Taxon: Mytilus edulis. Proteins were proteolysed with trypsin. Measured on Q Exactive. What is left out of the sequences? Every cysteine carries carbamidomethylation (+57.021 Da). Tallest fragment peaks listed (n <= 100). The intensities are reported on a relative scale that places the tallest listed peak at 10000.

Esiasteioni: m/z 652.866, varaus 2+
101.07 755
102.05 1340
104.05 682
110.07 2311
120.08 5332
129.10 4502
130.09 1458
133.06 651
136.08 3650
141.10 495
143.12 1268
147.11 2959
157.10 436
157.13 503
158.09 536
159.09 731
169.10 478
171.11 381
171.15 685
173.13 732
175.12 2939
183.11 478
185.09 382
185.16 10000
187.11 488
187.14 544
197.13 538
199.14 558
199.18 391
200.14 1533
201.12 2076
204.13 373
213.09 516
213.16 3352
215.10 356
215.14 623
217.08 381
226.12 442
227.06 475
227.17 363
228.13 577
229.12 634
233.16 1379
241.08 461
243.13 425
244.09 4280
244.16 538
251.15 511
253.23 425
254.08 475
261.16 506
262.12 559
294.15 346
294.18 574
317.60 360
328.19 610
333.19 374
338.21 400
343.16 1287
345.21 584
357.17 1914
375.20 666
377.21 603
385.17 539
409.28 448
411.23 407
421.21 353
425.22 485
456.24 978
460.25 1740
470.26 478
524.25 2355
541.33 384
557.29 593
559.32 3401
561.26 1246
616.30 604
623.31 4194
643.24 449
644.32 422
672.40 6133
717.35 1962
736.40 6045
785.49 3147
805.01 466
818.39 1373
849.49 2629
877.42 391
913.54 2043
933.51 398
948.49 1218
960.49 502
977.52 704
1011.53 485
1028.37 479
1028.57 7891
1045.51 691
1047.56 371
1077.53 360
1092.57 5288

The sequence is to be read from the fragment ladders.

For the precursor at m/z 652.866 in charge state 2+, the neutral mass is 1303.717 Da.

y series, read from the C-terminus, beginning at water plus a proton (19.018):
y1 175.12: +156.10 = R
y3 377.21: +202.09 = a mass that would fit A + M, or T + T
y4 524.25: +147.04 = M(+15.99)
y5 623.31: +99.06 = V
y6 736.40: +113.09 = L/I
y7 849.49: +113.09 = L/I
y9 1092.57: +243.08 = a mass that would fit D + Q, or E + N
Remainder from the last y ion to MH+: 212.15 = a mass that would fit L/I + V

Take a proton (1.007) as the start and read the b series from the N-terminus:
b2 213.16: +212.15 = a mass that would fit L/I + V
b3 328.19: +115.03 = D
b4 456.24: +128.05 = Q

Putting the steps together: <212.15>DQLLVM(ox)<202.09>R. This is not a full sequence. Leu and Ile weigh the same, so both are written L.

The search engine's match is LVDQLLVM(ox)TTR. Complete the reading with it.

212.15 Da is LV, whose residues add up to 212.152.
202.09 Da is TT, whose residues add up to 202.095.
Peptide mass: 1303.717 Da (calculated).

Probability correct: 0.99
Peaks accounted for: a2 = 185.16, y9-64 = 1028.57, y6-64 = 672.40, y6 = 736.40, y9 = 1092.57, y5 = 623.31, y5-64 = 559.32, b2 = 213.16, y7-64 = 785.49, y1 = 175.12, y7 = 849.49, y4 = 524.25, int. DQL = 357.17, y4-64 = 460.25, int. VDQ = 343.16, b4 = 456.24, immonium Q = 101.07, immonium M = 104.05, b3 = 328.19, y3 = 377.21, y1-17 = 158.09, int. DQLL = 470.26